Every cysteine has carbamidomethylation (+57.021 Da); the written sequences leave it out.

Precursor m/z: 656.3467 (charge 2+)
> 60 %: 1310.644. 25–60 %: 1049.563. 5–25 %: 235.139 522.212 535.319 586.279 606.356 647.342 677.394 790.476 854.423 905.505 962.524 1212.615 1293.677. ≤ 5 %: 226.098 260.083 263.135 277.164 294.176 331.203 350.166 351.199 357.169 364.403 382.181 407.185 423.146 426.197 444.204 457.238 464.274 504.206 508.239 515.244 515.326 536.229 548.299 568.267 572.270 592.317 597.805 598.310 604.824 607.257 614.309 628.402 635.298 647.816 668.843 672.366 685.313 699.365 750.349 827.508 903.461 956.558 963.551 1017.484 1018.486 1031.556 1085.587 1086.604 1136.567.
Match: VYSGDIAAAIGFK
Posterior probability: 0.99
Could also be: none close
Monoisotopic mass: 1310.6871 Da; Mass error: -6.3 ppm; Cleavages seen: 11 of 12; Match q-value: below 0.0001; Precursor neutral mass: 1310.679 Da; Order not fixed by the main ion series: F12-K13
Peak assignments: 294.18: y2, 351.20: y3, 464.27: y4, 535.32: y5, 606.36: y6, 677.39: y7, 790.48: y8, 905.51: y9, 962.52: y10, 1049.56: y11, 1212.62: y12, 263.14: b2, 350.17: b3, 407.19: b4, 522.21: b5, 635.30: b6, 1031.56: y11-18, 597.81: y12-18(2+), 598.31: y12-17(2+), 504.21: b5-18, 235.14: a2, 647.34: precursor-18(2+), 260.08: int SGD, 423.15: int YSGD

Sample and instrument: Enzyme used for proteolysis: trypsin.